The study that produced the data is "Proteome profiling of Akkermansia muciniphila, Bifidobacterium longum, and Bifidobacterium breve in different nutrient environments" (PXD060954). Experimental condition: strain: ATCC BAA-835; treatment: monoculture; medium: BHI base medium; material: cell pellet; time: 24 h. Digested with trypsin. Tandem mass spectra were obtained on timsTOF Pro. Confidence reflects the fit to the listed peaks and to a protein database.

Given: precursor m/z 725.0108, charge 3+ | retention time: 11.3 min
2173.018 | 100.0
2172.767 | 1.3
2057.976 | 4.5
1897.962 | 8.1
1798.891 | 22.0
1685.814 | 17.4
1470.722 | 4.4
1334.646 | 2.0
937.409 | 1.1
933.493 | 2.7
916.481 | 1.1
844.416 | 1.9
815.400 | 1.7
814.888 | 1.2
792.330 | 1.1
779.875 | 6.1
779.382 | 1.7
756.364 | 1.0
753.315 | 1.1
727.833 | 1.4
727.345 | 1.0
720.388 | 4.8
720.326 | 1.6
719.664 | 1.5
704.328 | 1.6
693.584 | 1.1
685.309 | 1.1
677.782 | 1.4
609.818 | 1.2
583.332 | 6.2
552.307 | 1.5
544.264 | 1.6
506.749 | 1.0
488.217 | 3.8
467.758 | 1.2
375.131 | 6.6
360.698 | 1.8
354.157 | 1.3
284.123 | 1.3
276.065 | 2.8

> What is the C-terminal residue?
Arginine, written R.

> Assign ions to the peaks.
- 276.065: b2
- 360.698: y6(2+)
- 375.131: b3
- 488.217: b4
- 552.307: y10(2+)
- 583.332: y5
- 609.818: y11(2+)
- 677.782: b13(2+)
- 720.388: y6
- 727.345: y13-NH3(2+)
- 779.382: y14(2+)
- 814.888: y15(2+)
- 916.481: y8-NH3
- 933.493: y8
- 1470.722: y13
- 1685.814: y16
- 1798.891: y17
- 1897.962: y18
- 2057.976: y19
- 2173.018: prec

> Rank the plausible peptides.
1. DC(cam)VLGASHDDAVNVHGTHLR: firm, 99%